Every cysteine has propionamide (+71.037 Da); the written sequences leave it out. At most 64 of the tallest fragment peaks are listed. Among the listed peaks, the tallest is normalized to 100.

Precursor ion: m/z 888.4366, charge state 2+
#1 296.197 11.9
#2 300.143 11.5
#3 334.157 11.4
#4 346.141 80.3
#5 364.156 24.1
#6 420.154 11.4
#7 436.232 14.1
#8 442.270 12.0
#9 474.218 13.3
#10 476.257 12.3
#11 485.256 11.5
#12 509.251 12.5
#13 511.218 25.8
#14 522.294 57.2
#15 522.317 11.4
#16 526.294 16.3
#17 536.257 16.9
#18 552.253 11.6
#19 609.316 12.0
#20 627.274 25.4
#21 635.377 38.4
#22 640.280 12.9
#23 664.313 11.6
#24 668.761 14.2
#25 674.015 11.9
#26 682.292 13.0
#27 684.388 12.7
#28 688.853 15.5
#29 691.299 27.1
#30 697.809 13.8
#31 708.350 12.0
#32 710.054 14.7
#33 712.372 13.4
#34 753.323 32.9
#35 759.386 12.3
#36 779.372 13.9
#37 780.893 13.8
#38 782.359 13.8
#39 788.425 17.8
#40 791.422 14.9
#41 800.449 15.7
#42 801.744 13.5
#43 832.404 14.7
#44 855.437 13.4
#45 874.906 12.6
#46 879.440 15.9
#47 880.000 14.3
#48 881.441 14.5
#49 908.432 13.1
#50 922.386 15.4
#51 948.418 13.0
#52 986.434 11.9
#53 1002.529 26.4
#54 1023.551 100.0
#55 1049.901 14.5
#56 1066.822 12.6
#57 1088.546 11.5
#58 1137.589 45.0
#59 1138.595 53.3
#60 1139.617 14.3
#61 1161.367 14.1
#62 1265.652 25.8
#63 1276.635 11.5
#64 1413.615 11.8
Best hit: DTFFQNPQYIFEVK
ID confidence: very likely
Next best: none found
Molecular formula: C85H118N18O24; Theoretical neutral mass: 1774.8566 Da; Precursor mass error: +1.1 ppm; Intensity explained: 40%; Cleavages seen: 6 of 13; Protein: Calpain-5 (CAPN5, O15484); Location: 382-395; Species: Homo sapiens; Neutral mass: 1774.859 Da; Order not fixed by the main ion series: D1-F3, P7-Y9, F11-K14
Assignments: 1023.551 -> y8; 346.141 -> b3-18; 522.294 -> y4; 1138.595 -> y9 iso1; 1137.589 -> y9; 635.377 -> y5; 753.323 -> b6; 511.218 -> b4; 1265.652 -> y10; 364.156 -> b3; 879.440 -> p-18(2+)

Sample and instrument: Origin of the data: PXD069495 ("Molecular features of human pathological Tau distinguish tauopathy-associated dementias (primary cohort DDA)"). Source species: Homo sapiens. Sample conditions: material: cerebral cortex; clinical group: Alzheimer disease; extract: sarkosyl-insoluble fraction. Peptides were produced with trypsin as the protease. The instrument used was timsTOF Pro.